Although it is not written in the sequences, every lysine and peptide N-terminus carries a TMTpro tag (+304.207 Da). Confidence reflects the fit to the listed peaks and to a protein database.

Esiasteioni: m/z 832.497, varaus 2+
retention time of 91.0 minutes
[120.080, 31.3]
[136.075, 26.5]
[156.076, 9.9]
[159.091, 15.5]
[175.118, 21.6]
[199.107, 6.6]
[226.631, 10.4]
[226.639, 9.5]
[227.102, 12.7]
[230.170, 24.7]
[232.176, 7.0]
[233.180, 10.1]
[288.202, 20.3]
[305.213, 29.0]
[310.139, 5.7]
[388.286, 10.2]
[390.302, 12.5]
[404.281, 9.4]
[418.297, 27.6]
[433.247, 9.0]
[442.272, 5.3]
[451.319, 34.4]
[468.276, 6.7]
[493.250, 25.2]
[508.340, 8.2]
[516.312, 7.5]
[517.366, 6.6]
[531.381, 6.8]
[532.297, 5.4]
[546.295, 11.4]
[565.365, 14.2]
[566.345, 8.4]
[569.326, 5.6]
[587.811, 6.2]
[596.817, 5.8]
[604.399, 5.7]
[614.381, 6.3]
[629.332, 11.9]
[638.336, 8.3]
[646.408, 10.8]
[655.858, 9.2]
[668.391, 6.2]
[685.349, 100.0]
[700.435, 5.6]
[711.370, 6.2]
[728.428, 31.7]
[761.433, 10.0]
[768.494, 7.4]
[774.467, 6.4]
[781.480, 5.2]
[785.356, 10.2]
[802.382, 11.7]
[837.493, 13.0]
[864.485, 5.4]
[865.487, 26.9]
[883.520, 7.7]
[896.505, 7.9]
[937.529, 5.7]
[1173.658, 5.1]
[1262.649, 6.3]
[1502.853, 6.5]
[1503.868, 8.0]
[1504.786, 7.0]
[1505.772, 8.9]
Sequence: ILDQYLYK - 99%
Chemical formula: C67[13C]14H128N12[15N]4O20 | Calculated mass: 1662.9842 Da | Intensity explained: 20% | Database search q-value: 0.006 | Protein's organism: Mus musculus | Stretches of unproven order: none
Peaks accounted for:
mz,ion
451.319,y1 +K
614.381,y2 +Y
418.297,b1 +I
531.381,b2 +L
646.408,b3 +D
774.467,b4 +Q
937.529,b5 +Y
390.302,a1
136.075,imm Y
305.213,intact tag

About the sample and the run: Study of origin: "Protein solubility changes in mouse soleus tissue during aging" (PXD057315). This sample is of Mus musculus origin. The sample: run type: fraction series; material: soleus muscle; fraction: 30. Protein digestion was performed with trypsin. MS/MS on Orbitrap Exploris 480, fragmentation by HCD.